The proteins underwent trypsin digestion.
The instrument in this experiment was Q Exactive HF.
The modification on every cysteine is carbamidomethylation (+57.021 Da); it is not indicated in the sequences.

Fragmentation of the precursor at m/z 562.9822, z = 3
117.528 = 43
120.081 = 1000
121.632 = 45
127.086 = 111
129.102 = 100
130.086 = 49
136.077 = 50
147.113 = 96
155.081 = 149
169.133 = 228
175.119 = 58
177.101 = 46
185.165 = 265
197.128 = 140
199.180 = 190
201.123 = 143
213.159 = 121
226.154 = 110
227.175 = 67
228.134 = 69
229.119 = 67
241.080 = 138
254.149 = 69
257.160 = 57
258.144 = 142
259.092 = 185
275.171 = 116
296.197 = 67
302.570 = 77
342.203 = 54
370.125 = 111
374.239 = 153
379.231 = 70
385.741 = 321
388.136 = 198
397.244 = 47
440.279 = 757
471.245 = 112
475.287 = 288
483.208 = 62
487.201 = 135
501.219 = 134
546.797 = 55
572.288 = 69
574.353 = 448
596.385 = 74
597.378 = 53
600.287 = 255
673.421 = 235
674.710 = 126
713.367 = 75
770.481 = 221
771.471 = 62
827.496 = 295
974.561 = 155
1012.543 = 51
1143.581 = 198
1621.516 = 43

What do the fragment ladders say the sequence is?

The neutral mass of the precursor (m/z 562.9822, 3+) is 1685.925 Da.

The y ions, taken from the C-terminus, build up from water plus a proton (19.018):
y1 147.113: +128.095 = K
y2 275.171: +128.058 = Q
y3 374.239: +99.068 = V
y4 475.287: +101.048 = T
y5 574.353: +99.066 = V
y6 673.421: +99.068 = V
y7 770.481: +97.060 = P
y8 827.496: +57.015 = G
y9 974.561: +147.065 = F
Subtracting the last y ion from MH+: 712.37 = a gap, left open

From a start of one proton (1.007), the b ions read from the N-terminal end:
b2 213.159: +212.152 = a mass that would fit L/I + V
b3 342.203: +129.044 = E
b4 471.245: +129.042 = E
b5 600.287: +129.042 = E
b6 713.367: +113.080 = L/I

That gives [212.152]EEELFGPVVTVQK; these steps do not settle the rest. L stands for leucine or isoleucine, which have the same mass.

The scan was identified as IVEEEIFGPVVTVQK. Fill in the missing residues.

212.152 Da is IV, whose residues add up to 212.152.
Calculated mass 1685.924 Da; observed 1685.925 Da.

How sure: 99%
Annotated peaks: 120.081 immonium F, 127.086 int. GP-CO, 129.102 y1-H2O, 130.086 y1-NH3, 147.113 y1, 155.081 int. GP, 169.133 int. PV-CO, 185.165 a2, 197.128 int. PV, 201.123 int. VT, 213.159 b2, 228.134 int. VQ, 229.119 int. VE, 241.080 int. EE-H2O, 254.149 int. GPV, 257.160 y2-H2O, 258.144 y2-NH3, 259.092 int. EE, 275.171 y2, 296.197 int. PVV, 342.203 b3, 370.125 int. EEE-H2O, 374.239 y3, 385.741 y7++, 388.136 int. EEE, 397.244 int. PVVT, 471.245 b4, 475.287 y4, 487.201 int. VEEE, 501.219 int. EEEI, 572.288 a5, 574.353 y5, 600.287 b5, 673.421 y6, 713.367 b6, 770.481 y7, 827.496 y8, 974.561 y9